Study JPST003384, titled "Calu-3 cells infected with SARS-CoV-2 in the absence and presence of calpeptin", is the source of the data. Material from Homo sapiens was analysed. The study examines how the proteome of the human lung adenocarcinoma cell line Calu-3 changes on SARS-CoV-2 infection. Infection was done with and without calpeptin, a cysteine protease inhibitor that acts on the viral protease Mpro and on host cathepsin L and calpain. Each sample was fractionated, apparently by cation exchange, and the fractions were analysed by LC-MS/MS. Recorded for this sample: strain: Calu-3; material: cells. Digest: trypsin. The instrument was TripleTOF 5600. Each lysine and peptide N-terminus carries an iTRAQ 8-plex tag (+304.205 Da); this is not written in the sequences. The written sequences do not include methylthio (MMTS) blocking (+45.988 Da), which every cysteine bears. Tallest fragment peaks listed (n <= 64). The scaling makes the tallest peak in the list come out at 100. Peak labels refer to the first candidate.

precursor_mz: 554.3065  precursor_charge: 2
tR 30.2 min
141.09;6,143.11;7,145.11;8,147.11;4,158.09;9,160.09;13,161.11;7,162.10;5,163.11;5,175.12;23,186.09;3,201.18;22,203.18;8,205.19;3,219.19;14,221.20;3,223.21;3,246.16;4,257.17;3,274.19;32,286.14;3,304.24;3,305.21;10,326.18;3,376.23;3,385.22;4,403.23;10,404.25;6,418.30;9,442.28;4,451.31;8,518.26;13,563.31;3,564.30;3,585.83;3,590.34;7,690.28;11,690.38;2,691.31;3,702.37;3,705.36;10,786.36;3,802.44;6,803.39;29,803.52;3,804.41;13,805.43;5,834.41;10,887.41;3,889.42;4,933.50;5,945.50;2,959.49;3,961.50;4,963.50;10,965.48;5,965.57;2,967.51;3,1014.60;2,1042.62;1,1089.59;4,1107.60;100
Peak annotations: p 1107.60, y2 274.19, y1 175.12, y4 518.26, b5 834.41, y3 403.23, b4 705.36, cleaved tag 305.21, b1 418.30, b3 590.34, b6 933.50, y3-H2O 385.22
Best hit: LGDDEVR (high, 90%)
Modified residues: only the fixed ones
Molecular formula: C39[13C]7H78N13[15N]O17
Backbone bonds with an ion: 5 of 6
Source protein: Caprin-1 (CAPRIN1, Q14444)
Position in protein: 159-165
Precursor neutral mass: 1106.598 Da
Stretches of unproven order: G2-D3